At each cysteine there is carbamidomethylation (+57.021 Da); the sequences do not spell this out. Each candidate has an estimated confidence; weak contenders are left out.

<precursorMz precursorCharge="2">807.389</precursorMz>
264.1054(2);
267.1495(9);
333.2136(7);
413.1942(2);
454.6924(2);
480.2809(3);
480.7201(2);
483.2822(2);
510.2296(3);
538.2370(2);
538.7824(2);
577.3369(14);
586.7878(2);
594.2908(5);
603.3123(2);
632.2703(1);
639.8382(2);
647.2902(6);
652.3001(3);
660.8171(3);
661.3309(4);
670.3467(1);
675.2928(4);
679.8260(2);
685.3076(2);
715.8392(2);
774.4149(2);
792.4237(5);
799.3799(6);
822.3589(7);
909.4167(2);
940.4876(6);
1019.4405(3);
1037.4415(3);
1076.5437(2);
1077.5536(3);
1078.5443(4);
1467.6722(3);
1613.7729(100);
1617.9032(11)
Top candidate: FFDQHFSQPFSVK, 99%
Mods: none
Theoretical neutral mass: 1612.7674 Da
Matched intensity: 75%
Bonds covered: 7 of 12
Ion assignments:
prec+: 1613.7729
y5+: 577.3369
a2+: 267.1495
y3+: 333.2136
b6+: 822.3589
a5+: 647.2902
y7+: 792.4237
y10-NH3++: 594.2908
b5+: 675.2928
b8-H2O+: 1019.4405
b8+: 1037.4415
b12+: 1467.6722
b8-H2O++: 510.2296
y4+: 480.2809
internal-QHF: 413.1942
y9++: 538.7824
y9+: 1076.5437
b4+: 538.2370
y7-H2O+: 774.4149
b10-H2O++: 632.2703

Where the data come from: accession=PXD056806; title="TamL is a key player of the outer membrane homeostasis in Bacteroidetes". Species of origin: Flavobacterium johnsoniae. Experimental condition: medium: CYE medium. Peptides were generated by digestion with trypsin. Instrument for these spectra: timsTOF Pro.